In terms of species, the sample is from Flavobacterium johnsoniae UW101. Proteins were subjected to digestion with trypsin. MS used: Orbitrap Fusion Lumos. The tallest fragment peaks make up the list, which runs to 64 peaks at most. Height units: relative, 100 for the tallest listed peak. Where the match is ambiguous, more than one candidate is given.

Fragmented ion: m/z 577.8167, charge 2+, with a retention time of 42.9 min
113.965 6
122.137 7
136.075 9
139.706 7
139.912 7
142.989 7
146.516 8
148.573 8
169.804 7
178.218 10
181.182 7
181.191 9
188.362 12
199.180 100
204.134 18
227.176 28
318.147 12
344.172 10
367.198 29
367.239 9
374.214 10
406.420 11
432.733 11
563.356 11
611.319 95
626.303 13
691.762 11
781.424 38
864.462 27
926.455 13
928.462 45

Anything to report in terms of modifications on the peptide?
Yes, the following: oxidation on M3.

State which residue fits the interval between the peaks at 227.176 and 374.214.
Delta = 147.038; match: methionine (M) with oxidation (residue mass 147.035).

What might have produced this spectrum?
LIM(ox)GLPFYGK
Conf.: very high, 99%

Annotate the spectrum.
  204.134 y2
  367.198 y3
  611.319 y5
  781.424 y7
  928.462 y8
  227.176 b2
  374.214 b3
  864.462 y8-CH4SO
  199.180 a2
  318.147 int(IM(ox)G)
  136.075 immonium Y